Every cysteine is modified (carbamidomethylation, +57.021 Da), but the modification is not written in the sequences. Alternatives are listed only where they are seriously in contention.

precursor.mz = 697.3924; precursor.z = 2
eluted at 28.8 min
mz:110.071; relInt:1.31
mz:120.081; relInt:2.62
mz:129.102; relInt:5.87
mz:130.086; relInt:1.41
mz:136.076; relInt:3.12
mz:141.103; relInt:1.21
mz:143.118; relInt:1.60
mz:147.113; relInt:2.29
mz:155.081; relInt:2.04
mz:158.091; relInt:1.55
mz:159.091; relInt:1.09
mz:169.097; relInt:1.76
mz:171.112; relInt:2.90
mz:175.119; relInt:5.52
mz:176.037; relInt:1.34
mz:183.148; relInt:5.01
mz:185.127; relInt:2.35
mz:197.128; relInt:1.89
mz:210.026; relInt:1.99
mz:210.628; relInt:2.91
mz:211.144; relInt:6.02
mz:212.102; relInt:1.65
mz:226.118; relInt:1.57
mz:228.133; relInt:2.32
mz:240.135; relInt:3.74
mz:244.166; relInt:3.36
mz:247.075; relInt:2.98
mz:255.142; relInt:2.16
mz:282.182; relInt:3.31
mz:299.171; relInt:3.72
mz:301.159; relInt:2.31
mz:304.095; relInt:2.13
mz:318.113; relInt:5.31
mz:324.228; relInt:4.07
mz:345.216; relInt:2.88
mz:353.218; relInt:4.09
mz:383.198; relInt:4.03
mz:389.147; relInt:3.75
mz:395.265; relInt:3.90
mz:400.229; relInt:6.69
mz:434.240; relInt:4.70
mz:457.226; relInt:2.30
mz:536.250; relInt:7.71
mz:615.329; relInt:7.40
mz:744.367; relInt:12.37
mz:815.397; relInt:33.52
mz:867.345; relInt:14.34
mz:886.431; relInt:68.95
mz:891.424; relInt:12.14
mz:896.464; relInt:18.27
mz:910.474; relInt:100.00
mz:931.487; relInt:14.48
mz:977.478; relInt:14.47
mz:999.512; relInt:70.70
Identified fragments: 175.119 = y1, 400.229 = y3, 615.329 = y5, 744.367 = y6, 815.397 = y7, 886.431 = y8, 999.512 = y9, 185.127 = b2, 282.182 = b3, 395.265 = b4, 158.091 = y1-NH3, 383.198 = y3-NH3, 141.103 = AP-CO internal, 169.097 = AP internal, 183.148 = PL-CO internal, 211.144 = PL internal, 226.118 = QP internal, 324.228 = PLL internal
Best match: LAPLLAAESQPQR
ID confidence: 99%
Modifications: none | Chemical formula: C61H104N18O19 | Intensity explained: 48% | Backbone bonds with an ion: 9 of 12 | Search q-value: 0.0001 | Protein match: Uncharacterized protein (CHLRE_10g461000v5, A0A2K3DBV4) | Species: Chlamydomonas reinhardtii

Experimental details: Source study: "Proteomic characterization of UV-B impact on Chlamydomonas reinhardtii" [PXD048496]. Derived from Chlamydomonas reinhardtii. Sample details: material: cells, membrane-enriched pellet; treatment: control (UV-B blocked); time: 16 h; medium: High Salt Medium. The protein sample was treated with trypsin for digestion. Data were collected on Q Exactive HF.